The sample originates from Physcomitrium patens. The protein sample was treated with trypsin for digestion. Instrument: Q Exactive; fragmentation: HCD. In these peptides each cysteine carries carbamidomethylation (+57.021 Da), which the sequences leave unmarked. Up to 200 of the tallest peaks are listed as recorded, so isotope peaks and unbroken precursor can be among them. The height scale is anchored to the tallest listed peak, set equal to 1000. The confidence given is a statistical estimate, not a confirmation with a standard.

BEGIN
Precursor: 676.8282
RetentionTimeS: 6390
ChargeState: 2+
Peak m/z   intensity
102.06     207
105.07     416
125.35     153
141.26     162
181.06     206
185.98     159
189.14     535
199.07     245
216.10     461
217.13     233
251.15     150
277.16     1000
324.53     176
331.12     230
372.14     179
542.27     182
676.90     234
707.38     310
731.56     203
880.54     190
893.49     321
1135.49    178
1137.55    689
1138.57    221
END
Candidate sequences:
1) SQDESVGNFITR: fairly high, 90%
Modifications: none; Chemical formula: C56H89N17O22; Error: +3.7 ppm; Matched intensity: 35%; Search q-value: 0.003; Order not fixed by the main ion series: S1-Q2, S5-V6, G7-R12
What each peak is:
E immonium: 102.06
b(2)-NH3: 199.07
b(2): 216.10
b(3): 331.12
y(6): 707.38
y(8): 893.49
y(10): 1137.55